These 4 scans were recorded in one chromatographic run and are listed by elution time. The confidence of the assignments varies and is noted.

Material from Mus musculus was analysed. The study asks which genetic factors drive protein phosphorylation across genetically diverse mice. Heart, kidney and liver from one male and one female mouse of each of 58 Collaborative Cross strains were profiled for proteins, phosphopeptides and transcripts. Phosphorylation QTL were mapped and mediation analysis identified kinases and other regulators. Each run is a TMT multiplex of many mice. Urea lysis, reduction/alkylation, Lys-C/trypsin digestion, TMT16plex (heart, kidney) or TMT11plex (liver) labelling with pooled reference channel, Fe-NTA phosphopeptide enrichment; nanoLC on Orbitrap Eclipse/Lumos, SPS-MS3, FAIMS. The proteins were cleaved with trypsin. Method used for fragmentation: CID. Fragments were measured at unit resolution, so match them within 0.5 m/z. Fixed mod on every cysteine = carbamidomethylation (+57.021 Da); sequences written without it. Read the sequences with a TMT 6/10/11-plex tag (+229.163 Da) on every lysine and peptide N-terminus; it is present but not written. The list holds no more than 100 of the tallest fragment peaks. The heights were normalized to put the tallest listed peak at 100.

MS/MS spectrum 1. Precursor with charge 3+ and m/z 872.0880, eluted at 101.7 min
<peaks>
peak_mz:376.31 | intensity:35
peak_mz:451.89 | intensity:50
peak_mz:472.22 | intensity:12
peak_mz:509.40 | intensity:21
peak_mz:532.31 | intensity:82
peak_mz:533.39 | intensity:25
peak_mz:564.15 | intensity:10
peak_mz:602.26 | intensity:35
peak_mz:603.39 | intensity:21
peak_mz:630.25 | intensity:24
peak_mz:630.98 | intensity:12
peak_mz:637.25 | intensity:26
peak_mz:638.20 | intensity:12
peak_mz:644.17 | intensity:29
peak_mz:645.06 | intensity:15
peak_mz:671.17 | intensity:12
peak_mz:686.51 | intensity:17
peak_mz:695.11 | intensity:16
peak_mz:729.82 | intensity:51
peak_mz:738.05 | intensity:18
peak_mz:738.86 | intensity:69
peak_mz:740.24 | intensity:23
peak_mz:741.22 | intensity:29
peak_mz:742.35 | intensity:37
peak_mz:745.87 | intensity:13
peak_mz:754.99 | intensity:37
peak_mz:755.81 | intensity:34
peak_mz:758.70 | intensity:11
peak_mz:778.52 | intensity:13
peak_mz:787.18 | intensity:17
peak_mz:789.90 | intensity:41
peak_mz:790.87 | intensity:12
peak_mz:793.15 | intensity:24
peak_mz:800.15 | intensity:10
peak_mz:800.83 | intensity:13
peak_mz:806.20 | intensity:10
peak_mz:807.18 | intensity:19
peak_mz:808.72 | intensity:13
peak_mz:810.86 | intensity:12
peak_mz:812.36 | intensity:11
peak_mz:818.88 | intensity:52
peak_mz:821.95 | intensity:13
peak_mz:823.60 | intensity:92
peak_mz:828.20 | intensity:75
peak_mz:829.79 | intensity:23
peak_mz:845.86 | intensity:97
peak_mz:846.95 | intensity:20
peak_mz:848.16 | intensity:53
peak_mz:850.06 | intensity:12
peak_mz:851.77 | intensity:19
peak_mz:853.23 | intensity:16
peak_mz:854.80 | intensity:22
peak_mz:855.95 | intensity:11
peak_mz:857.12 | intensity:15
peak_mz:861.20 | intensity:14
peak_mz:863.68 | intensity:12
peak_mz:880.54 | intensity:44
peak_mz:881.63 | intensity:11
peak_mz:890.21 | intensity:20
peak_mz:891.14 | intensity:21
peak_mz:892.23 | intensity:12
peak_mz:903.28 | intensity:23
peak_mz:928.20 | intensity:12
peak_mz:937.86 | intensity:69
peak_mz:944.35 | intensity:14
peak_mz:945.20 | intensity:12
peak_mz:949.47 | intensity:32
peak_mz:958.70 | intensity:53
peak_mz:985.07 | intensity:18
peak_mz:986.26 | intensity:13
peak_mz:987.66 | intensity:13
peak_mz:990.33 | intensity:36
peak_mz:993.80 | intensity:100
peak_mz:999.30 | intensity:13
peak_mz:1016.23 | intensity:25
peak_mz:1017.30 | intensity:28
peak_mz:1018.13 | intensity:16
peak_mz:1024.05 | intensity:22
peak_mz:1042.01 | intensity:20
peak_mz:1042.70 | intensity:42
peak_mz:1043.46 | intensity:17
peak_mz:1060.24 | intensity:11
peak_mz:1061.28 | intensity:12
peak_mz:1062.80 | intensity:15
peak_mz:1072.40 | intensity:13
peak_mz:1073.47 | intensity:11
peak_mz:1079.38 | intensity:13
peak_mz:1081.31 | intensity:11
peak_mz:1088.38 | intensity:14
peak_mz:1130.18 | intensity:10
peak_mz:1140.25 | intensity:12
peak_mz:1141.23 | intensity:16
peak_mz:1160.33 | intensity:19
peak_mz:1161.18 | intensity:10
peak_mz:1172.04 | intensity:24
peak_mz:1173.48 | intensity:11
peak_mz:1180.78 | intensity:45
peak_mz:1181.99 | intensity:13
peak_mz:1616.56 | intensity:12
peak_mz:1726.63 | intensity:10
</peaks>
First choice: ISEASWLPEEHYSSS(+79.97)PEK
Reliability: moderate
Other possibilities: ISEASWLPEEHYSS(+79.97)SPEK - very weak; ISEASWLPEEHYS(+79.97)SSPEK - very weak
Source protein: DmX-like protein 1 (Dmxl1, Q6PNC0); Position in protein: 902-919; Measured neutral mass: 2613.242 Da
Annotation (top candidate):
  376.31 y1
  602.26 y3
  800.15 y11^2
  949.47 y13^2
  630.25 b4
  903.28 b6
  686.51 b10^2
  754.99 b11^2

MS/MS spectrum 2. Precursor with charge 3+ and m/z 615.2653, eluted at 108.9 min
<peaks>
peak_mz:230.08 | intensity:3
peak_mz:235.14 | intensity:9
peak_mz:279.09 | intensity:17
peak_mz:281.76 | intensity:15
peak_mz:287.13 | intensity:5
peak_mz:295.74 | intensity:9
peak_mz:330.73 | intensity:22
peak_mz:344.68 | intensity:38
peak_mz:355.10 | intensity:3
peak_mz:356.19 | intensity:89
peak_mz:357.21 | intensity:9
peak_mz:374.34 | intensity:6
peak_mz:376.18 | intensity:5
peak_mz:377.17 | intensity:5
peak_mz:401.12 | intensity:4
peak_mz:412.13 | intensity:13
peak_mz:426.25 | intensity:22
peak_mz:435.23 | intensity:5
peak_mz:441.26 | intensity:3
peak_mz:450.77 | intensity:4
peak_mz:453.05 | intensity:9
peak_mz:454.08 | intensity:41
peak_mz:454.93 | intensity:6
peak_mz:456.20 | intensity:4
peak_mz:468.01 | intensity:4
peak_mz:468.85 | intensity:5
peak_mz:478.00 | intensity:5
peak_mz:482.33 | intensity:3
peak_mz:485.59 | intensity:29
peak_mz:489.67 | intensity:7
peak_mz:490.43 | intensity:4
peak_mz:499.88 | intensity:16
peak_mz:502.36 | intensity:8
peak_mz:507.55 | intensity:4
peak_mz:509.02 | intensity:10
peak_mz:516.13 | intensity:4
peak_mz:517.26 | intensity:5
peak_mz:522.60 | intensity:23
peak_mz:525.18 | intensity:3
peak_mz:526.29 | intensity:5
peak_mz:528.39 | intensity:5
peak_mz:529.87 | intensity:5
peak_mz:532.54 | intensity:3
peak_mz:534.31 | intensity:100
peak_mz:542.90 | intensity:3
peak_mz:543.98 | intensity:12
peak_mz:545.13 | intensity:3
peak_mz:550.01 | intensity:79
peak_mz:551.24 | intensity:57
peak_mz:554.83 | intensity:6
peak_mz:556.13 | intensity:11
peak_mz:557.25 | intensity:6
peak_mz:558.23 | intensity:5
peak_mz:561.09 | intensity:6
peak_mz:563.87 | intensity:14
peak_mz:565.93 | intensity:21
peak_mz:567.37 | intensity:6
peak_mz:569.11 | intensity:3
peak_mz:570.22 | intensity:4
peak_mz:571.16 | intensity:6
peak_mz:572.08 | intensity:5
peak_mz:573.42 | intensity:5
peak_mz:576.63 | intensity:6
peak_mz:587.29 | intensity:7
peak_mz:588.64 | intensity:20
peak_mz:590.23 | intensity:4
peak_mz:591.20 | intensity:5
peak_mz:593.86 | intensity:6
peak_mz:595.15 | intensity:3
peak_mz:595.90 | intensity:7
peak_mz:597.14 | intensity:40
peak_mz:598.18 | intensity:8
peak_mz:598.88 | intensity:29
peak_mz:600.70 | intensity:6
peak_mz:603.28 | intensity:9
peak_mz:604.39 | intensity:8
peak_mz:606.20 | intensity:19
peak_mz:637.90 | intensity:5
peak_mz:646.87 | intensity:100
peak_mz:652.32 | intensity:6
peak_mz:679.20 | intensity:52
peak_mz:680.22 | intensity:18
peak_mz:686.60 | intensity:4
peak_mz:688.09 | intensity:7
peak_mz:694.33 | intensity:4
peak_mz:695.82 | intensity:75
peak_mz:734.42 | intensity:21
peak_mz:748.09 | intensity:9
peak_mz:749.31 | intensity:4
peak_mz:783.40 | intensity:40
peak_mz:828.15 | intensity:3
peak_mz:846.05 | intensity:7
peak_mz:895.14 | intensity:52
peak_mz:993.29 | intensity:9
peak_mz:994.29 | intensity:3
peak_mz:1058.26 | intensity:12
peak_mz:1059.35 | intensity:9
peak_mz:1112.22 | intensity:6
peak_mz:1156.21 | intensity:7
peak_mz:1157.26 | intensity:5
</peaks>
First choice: GS(+79.97)PHYFS(+79.97)PFRPY
Reliability: very strong
Modified residues: phosphorylation on S2 and phosphorylation on S7; Calculated mass: 1842.7735 Da; Precursor error: +0.3 ppm; Cleavages seen: 8 of 11; Source protein: Serine/arginine-rich splicing factor 9 (Srsf9, Q9D0B0); Position in protein: 211-222; Measured neutral mass: 1842.774 Da
Annotation:
  279.09 y2
  435.23 y3
  679.20 y5
  993.29 y7
  695.82 y10^2
  287.13 b1
  454.08 b2
  688.09 b4
  344.68 b4^2
  499.88 b6^2
  783.40 b10^2
  356.19 b2-H3PO4
  590.23 b4-H3PO4
  295.74 b4-H3PO4^2
  377.17 b5-H3PO4^2
  450.77 b6-H3PO4^2
  534.31 b7-H3PO4^2
  734.42 b10-H3PO4^2
  426.25 b5^2 or a2
  522.60 b10^3 or b11-H3PO4^3
  646.87 y10-H3PO4^2 or y9^2
  357.21 b2-H3PO4 13C
  454.93 b2 13C
  680.22 y5 13C
  994.29 y7 13C

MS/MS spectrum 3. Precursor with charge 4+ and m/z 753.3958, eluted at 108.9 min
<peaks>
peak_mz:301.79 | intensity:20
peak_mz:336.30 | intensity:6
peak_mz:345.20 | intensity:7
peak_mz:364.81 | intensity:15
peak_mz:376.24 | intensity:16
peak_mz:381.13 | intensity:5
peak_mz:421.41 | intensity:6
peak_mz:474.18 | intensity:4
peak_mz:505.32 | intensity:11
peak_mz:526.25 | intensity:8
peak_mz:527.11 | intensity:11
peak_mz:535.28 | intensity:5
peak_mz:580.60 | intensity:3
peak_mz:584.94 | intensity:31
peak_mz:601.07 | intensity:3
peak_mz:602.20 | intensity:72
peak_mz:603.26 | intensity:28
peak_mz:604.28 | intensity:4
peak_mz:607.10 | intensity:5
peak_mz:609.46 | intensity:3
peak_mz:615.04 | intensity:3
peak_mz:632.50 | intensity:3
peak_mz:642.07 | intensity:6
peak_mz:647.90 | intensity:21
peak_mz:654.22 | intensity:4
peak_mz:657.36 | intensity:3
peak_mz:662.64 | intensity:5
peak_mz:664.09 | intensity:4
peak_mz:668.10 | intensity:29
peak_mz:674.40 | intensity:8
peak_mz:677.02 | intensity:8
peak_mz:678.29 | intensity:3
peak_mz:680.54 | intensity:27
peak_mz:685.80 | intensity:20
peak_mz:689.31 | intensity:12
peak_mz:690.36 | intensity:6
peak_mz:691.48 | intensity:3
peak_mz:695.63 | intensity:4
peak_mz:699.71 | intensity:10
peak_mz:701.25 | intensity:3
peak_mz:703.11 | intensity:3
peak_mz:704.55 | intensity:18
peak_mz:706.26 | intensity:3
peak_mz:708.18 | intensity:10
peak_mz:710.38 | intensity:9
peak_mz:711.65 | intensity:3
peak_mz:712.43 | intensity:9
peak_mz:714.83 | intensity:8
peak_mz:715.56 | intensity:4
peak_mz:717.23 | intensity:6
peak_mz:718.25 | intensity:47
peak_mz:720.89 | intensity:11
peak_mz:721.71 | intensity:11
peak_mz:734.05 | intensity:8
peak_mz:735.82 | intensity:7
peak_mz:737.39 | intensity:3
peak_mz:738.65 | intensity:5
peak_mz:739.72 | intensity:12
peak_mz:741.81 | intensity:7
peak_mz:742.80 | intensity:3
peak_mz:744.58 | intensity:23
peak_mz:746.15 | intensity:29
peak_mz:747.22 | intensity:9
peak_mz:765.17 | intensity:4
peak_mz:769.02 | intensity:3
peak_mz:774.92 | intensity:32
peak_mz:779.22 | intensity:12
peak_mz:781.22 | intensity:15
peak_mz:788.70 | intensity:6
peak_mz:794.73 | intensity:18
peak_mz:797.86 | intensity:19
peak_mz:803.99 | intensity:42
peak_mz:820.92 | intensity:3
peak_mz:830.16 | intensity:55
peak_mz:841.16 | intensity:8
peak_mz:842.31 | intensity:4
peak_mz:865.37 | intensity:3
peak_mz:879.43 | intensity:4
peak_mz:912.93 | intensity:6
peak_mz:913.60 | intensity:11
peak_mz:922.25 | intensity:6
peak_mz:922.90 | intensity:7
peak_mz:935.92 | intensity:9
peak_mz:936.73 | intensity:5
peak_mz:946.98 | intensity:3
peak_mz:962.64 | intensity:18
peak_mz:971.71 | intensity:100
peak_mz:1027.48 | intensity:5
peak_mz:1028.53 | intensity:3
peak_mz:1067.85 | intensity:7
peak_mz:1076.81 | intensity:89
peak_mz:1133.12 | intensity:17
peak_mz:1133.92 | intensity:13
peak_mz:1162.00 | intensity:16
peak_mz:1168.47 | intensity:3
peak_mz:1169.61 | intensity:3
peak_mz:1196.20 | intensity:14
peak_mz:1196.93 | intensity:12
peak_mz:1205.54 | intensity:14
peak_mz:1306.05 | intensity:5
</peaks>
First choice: LEQTPVRDPS(+79.97)PEPDAPLLGSPEK
Reliability: strong
Modified residues: phosphorylation on S10; Calculated mass: 3009.5466 Da; Precursor error: +2.5 ppm; Cleavages seen: 12 of 22; Source protein: Protein CASC3 (Casc3, Q8K3W3); Position in protein: 351-373; Measured neutral mass: 3009.554 Da
Annotation:
  376.24 y1
  505.32 y2
  602.20 y3
  301.79 y3^2
  689.31 y4
  746.15 y5
  701.25 b4
  527.11 b7^2
  1168.47 b8
  584.94 b8^2
  830.16 b12^2
  935.92 b14^2
  971.71 b15^2
  1076.81 b17^2
  1133.12 b18^2
  1162.00 b19^2
  879.43 b6-H2O
  1027.48 b17-H3PO4^2
  1196.20 b20-H2O^2
  603.26 y3 13C
  690.36 y4 13C
  747.22 y5 13C

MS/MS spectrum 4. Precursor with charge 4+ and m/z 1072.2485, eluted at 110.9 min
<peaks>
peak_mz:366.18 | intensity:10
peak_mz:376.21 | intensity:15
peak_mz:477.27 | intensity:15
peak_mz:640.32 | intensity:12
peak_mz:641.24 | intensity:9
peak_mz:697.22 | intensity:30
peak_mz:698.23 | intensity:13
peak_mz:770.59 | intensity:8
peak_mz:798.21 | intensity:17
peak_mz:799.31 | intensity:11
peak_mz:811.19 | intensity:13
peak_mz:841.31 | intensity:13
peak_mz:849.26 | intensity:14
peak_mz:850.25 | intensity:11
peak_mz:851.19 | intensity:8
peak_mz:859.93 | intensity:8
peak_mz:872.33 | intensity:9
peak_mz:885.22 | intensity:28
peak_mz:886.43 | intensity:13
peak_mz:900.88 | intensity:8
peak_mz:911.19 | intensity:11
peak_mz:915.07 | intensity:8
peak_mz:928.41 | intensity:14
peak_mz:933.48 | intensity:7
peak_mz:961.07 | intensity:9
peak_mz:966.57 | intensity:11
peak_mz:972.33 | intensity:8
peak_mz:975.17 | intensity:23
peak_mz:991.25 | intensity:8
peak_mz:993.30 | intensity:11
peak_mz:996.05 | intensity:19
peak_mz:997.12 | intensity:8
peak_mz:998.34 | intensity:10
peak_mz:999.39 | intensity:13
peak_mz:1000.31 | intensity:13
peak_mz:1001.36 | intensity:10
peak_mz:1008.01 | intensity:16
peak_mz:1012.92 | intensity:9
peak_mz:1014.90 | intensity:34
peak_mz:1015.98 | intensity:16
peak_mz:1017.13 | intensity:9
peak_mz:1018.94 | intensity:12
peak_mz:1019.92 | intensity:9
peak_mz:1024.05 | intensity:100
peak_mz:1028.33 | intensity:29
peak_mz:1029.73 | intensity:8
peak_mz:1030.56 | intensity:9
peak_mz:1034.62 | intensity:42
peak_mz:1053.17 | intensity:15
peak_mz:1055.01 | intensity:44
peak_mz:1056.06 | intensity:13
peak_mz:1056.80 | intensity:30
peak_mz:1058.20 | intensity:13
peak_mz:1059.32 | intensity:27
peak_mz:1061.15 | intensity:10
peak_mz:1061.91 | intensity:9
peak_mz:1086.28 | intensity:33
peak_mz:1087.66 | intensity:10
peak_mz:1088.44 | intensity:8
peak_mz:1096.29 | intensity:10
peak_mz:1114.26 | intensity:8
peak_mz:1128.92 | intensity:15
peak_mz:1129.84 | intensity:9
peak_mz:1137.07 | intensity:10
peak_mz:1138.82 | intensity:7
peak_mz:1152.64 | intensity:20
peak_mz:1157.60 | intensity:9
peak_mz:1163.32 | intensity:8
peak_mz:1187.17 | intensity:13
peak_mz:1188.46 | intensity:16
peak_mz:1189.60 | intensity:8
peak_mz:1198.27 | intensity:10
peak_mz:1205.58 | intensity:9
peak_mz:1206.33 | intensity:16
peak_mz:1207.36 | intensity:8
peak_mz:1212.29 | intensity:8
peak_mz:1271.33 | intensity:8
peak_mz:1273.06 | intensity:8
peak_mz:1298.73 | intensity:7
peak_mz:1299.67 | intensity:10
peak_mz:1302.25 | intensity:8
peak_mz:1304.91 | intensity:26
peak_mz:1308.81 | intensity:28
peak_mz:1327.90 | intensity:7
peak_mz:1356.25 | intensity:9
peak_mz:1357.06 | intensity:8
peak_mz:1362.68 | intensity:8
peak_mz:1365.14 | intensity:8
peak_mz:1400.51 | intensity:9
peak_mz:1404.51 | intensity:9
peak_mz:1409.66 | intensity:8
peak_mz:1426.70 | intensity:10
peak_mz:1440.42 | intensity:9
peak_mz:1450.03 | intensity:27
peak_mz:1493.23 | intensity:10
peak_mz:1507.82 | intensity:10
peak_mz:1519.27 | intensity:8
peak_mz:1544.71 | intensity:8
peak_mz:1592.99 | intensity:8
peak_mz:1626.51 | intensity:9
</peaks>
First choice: SPVQEASSATDTDTNS(+79.97)QEDPADTASVSSLSLSTGYTK
Reliability: very weak
Other possibilities: SPVQEASSATDT(+79.97)DTNSQEDPADTASVSSLSLSTGYTK - very weak; SPVQEASSATDTDT(+79.97)NSQEDPADTASVSSLSLSTGYTK - very weak; SPVQEASS(+79.97)ATDTDTNSQEDPADTASVSSLSLSTGYTK - very weak
Measured neutral mass: 4284.965 Da
Annotation (top candidate):
  376.21 y1
  477.27 y2
  640.32 y3
  697.22 y4
  798.21 y5
  885.22 y6
  841.31 b6
  928.41 b7
  1086.28 b9
  1014.90 b17^2
  1137.07 b19^2
  1544.71 b28^2
  1030.56 b18-H3PO4^2
  998.34 y7 or b8-NH3
  698.23 y4 13C